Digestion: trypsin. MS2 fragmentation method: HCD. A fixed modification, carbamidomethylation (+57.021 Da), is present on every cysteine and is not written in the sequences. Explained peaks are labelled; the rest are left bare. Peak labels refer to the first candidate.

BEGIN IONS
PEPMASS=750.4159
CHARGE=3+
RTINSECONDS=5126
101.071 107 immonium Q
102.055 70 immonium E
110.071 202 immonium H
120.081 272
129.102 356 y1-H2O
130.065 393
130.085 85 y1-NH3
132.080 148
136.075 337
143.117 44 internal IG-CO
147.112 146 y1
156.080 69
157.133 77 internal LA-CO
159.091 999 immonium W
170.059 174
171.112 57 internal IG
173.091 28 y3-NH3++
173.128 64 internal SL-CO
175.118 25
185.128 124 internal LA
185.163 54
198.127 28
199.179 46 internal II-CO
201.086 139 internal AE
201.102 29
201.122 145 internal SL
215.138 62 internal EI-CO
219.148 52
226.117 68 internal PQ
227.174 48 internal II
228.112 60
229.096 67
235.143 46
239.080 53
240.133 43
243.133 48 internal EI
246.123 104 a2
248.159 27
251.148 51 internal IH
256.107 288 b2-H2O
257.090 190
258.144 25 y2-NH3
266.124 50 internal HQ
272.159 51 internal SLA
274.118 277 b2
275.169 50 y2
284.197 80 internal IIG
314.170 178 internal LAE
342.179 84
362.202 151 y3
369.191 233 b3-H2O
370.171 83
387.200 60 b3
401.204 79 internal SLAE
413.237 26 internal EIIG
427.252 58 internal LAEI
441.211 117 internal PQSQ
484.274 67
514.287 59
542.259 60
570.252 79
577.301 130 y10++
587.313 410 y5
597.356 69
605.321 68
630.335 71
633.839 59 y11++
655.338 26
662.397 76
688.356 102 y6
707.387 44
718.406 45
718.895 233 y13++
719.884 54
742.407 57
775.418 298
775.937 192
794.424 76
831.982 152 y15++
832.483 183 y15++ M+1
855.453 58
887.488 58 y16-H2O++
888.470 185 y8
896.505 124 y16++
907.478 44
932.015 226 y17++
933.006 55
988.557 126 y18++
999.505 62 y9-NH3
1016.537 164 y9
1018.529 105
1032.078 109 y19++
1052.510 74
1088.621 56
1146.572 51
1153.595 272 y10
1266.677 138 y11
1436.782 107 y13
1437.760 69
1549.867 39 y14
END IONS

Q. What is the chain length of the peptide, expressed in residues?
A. The peptide is 20 residues long.

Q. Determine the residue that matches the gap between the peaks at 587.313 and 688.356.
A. Gap: 101.043 | Match: threonine (T) | Residue mass: 101.048

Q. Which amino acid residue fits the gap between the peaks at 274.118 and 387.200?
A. The gap is 113.082, which matches leucine or isoleucine (L/I), residue mass 113.084.

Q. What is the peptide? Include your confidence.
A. WSLAEIIGIIHQLSTPQSQK
Estimated probability: 99%
Not ruled out: none close

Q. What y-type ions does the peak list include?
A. y1, y2, y3, y5, y6, y8, y9, y10, y11, y13, y14, y15, y16, y17, y18 and y19.

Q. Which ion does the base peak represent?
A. The signal at m/z 159.091 is annotated immonium W: the immonium ion of tryptophan.

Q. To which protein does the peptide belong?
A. Leucine-rich repeat-containing protein 37A3 (LRRC37A3, O60309), residues 158 to 177.

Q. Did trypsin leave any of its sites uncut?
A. Zero missed sites.